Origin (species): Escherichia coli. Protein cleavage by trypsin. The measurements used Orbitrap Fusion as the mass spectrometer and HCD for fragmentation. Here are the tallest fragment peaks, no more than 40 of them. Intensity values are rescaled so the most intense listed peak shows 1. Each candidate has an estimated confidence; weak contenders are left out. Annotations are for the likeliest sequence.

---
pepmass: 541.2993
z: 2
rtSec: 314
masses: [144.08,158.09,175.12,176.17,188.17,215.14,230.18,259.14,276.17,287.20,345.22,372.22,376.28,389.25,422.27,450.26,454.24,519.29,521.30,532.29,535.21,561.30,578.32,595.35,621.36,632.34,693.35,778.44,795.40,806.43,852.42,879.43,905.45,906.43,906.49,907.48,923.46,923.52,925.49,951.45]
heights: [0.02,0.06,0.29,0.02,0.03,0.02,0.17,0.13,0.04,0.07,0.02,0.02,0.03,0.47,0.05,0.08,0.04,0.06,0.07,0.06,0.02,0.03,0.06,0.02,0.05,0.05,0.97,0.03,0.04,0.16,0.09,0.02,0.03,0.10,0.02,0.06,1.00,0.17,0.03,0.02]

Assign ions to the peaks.
mz,ion
175.12,y1 +R
276.17,y2 +T
389.25,y3 +I
561.30,y5 +GD
632.34,y6 +A
795.40,y7 +Y
450.26,b2 +(+229.16)-GY
521.30,b3 +A
578.32,b4 +G
693.35,b5 +D
806.43,b6 +I
907.48,b7 +T
158.09,y1-NH3
259.14,y2-NH3
372.22,y3-NH3
422.27,a2
778.44,a6
532.29,prec-H2O++
215.14,internal IT

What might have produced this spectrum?
1. (+229.16)-GYAGDITR: 0.99

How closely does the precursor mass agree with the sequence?
The calculated m/z comes out at 541.2956, for an error of +6.8 ppm.

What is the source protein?
Xaa-Pro aminopeptidase (pepP, P15034), residues 268 to 275.

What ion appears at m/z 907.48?
m/z 907.48 is labelled b7, which refers to the first 7 residues (GYAGDIT), charge 1+.

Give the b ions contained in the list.
b2, b3, b4, b5, b6 and b7.